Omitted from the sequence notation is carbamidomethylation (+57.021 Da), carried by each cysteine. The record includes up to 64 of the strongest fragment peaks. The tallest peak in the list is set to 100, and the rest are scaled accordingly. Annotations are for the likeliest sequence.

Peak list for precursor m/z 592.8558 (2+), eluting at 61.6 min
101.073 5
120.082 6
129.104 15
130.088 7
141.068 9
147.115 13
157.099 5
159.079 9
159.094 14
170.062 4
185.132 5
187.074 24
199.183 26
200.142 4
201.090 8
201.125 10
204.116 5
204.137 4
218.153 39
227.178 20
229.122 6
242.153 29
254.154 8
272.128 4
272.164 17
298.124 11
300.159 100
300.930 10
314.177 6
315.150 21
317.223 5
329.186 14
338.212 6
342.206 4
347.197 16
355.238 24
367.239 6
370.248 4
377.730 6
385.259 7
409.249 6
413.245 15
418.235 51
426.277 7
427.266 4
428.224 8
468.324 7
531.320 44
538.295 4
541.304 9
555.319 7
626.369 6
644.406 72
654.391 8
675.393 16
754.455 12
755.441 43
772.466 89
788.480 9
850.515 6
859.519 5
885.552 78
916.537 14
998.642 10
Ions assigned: {"y1 +K": 147.115, "y2 +A": 218.153, "y3 +E": 347.197, "y4 +A": 418.235, "y5 +I": 531.320, "y6 +L": 644.406, "y7 +Q": 772.466, "y8 +L": 885.552, "y9 +I": 998.642, "b2 +AD": 187.074, "b3 +I": 300.159, "b4 +L": 413.245, "b5 +Q": 541.304, "b6 +L": 654.391, "y1-H2O": 129.104, "y1-NH3": 130.088, "y2-H2O": 200.142, "y2-NH3": 201.125, "y3-H2O": 329.186, "y7-H2O": 754.455, "y7-NH3": 755.441, "y7-H2O 2+": 377.730, "a2": 159.079, "a3": 272.164, "internal IA": 185.132, "internal IL-CO": 199.183, "internal AE": 201.090, "internal IL": 227.178, "internal DI": 229.122, "internal LQ": 242.153, "internal AEA": 272.128, "internal IAE": 314.177, "internal DIL": 342.206, "internal ILQ": 355.238, "internal QLIA": 426.277, "internal ILQL": 468.324, "imm Q": 101.073}
Best candidate: ADILQLIAEAK - 99%
Modified residues: none
Elemental formula: C53H93N13O17
Cleavages seen: 9 of 10
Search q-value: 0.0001
Protein: Deoxyribose-phosphate aldolase (deoC, A0AAW9K315)
Residues: 19-29
Organism: Carnobacterium maltaromaticum
Order not fixed by the main ion series: A1-D2

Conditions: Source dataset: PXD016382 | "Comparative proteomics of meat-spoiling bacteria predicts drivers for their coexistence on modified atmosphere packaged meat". Sample details: material: bacterial cells; medium: meat simulation medium; time: exponential growth phase. The peptides result from digestion with trypsin. Instrument: Q Exactive HF-X, HCD.